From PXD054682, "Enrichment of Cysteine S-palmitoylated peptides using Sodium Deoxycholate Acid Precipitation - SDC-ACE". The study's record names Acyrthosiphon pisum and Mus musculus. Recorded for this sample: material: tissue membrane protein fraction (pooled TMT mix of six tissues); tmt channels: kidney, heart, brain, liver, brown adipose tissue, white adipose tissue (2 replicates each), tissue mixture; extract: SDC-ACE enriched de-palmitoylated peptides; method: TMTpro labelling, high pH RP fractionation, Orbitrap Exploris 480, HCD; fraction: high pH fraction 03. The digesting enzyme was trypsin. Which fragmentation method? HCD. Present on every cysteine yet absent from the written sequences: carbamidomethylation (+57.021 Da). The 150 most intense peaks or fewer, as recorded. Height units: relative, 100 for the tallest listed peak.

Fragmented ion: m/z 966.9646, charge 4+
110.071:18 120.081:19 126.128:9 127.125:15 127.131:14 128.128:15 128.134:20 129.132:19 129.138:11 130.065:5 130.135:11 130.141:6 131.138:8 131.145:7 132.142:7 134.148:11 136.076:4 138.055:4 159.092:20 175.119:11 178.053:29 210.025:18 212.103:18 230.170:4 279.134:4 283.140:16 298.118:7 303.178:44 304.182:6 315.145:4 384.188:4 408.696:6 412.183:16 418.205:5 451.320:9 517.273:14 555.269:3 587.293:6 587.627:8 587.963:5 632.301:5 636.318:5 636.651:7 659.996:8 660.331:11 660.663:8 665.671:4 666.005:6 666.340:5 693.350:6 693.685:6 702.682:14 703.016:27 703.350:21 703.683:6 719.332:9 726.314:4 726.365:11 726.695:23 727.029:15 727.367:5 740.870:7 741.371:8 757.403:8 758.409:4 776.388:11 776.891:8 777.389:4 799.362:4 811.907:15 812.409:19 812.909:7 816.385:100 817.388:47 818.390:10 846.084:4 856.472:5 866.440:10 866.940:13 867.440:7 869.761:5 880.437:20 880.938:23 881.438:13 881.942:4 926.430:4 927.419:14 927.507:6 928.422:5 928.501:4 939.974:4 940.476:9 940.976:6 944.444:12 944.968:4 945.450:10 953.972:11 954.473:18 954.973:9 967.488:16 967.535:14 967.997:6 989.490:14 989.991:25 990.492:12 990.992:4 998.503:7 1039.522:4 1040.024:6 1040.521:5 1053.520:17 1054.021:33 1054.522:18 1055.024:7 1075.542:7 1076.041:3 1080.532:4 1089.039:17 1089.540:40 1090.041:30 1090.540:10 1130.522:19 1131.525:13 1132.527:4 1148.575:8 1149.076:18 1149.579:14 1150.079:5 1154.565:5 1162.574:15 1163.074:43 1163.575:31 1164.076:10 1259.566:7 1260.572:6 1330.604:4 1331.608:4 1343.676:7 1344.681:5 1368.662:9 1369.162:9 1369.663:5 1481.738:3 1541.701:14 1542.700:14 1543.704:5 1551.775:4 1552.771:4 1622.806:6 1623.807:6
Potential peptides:
1. CVRVLEVASGSGQHAAHFAQAFPNAEWQPSDVDQR, 99%
Molecular formula: C167H250N52O53S; Calculated monoisotopic mass: 3863.8187 Da; Share of listed intensity explained: 67%; Cleavages seen: 24 of 34; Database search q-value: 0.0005; From protein: Methyltransferase-like 26 (Mettl26, Q9DCS2); Taxon: Mus musculus; Measured neutral mass: 3863.829 Da; Order not fixed by the main ion series: C1-E6, S9-Q13, P23-N24
Interpreted peaks: {"110.071": "immonium H", "120.081": "immonium F", "159.092": "immonium W", "175.119": "y1", "212.103": "int PN", "283.140": "int PNA", "303.178": "y2", "304.182": "y2 M+1", "315.145": "int WQ", "408.696": "y7^2", "412.183": "int PNAE", "418.205": "y3", "517.273": "y4", "587.293": "b17^3", "587.627": "b17^3 M+1", "587.963": "b17^3 M+2", "632.301": "y5", "636.318": "b18^3", "636.651": "b18^3 M+1", "659.996": "b19^3", "660.331": "b19^3 M+1", "660.663": "b19^3 M+2", "702.682": "b20^3", "703.016": "b20^3 M+1", "703.350": "b20^3 M+2", "703.683": "b20^3 M+3", "719.332": "y6", "726.365": "b21^3", "726.695": "b21^3 M+1", "727.029": "b21^3 M+2", "727.367": "b21^3 M+3", "740.870": "b14^2", "741.371": "b14^2 M+1", "757.403": "b6", "758.409": "b6 M+1", "776.388": "b15^2", "776.891": "b15^2 M+1", "777.389": "b15^2 M+2", "799.362": "y7-NH3", "811.907": "b16^2", "812.409": "b16^2 M+1", "812.909": "b16^2 M+2", "816.385": "y7", "817.388": "y7 M+1", "818.390": "y7 M+2", "856.472": "b7", "880.437": "b17^2", "880.938": "b17^2 M+1", "881.438": "b17^2 M+2", "881.942": "b17^2 M+3", "926.430": "y8-H2O", "927.419": "y8-NH3", "927.507": "b8", "928.422": "y8-NH3 M+1", "944.444": "y8", "944.968": "b18-H2O^2", "945.450": "y8 M+1", "953.972": "b18^2", "954.473": "b18^2 M+1", "954.973": "b18^2 M+2", "989.490": "b19^2", "989.991": "b19^2 M+1", "990.492": "b19^2 M+2", "990.992": "b19^2 M+3", "1053.520": "b20^2", "1054.021": "b20^2 M+1", "1054.522": "b20^2 M+2", "1055.024": "b20^2 M+3", "1080.532": "b21-NH3^2", "1089.039": "b21^2", "1089.540": "b21^2 M+1", "1090.041": "b21^2 M+2", "1090.540": "b21^2 M+3", "1130.522": "y9", "1131.525": "y9 M+1", "1132.527": "y9 M+2", "1162.574": "b22^2", "1259.566": "y10", "1260.572": "y10 M+1", "1330.604": "y11", "1331.608": "y11 M+1", "1343.676": "b13", "1344.681": "b13 M+1", "1541.701": "y13", "1542.700": "y13 M+1", "1543.704": "y13 M+2", "1551.775": "b15", "1552.771": "b15 M+1", "1622.806": "b16", "1623.807": "b16 M+1"}